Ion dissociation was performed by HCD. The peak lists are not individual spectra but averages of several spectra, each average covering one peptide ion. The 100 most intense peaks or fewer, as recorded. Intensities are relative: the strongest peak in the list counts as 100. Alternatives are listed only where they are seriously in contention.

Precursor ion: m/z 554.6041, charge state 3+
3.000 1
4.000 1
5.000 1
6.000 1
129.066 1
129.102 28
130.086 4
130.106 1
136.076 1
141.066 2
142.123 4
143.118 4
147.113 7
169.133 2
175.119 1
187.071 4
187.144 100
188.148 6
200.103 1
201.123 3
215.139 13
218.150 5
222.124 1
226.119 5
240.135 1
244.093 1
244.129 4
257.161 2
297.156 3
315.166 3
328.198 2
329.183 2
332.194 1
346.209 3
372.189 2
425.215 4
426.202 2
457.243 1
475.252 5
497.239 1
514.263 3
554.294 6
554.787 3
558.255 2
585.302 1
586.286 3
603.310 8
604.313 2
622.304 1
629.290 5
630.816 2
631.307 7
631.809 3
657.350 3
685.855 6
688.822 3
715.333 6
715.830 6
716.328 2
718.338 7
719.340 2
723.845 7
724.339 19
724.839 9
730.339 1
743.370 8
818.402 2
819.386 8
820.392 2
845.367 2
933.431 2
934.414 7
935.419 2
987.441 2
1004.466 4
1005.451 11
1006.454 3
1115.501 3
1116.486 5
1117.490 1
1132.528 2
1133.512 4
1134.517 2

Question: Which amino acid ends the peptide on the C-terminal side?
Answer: Lysine, symbol K.

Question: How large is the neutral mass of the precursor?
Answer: The value is 1660.790 Da, the product of (m/z − 1.00728) and 3.

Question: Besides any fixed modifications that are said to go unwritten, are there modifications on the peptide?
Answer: Yes, the peptide carries deamidation on N10.

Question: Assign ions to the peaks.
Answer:
y1 147.11
y2 218.15
y3 346.21
y4 475.25
y5 603.31
y6 718.34
y7 819.39
y8 934.41
y9 1005.45
y10 1133.51
y11^2+ 631.31
y12^2+ 688.82
y13^2+ 724.34
b2 215.14
b6^2+ 329.18
y1-H2O 129.10
y1-NH3 130.09
y2-NH3 201.12
y3-H2O 328.20
y4-H2O 457.24
y5-H2O 585.30
y5-NH3 586.29
y9-H2O 987.44
y10-H2O 1115.50
y10-NH3 1116.49
y10-H2O^2+ 558.26
y11-H2O^2+ 622.30
y13-H2O^2+ 715.33
a2 187.14
internal AD 187.07
internal QA 200.10
internal N[Deamidated]Q 244.09
internal DK 244.13
internal KQ 257.16
internal ADK 315.17
internal DKQ 372.19
y1-H2O M+1 130.11
a2 M+1 188.15
y5 M+1 604.31
y11^2+ M+1 631.81
y13-H2O^2+ M+1 715.83
y13-H2O^2+ M+2 716.33
y6 M+1 719.34
y13^2+ M+1 724.84
y7 M+1 820.39
y8 M+1 935.42
y9 M+1 1006.45
y10-NH3 M+1 1117.49
y10 M+1 1134.52

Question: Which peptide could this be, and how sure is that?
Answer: {"TIADKQADTN[Deamidated]QEQAK": "99%"}

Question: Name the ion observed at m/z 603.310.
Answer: Peak at m/z 603.310, assigned y5: the last 5 residues (QEQAK), charge 1+.

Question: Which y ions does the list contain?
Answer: y1, y2, y3, y4, y5, y6, y7, y8, y9, y10, y11, y12 and y13.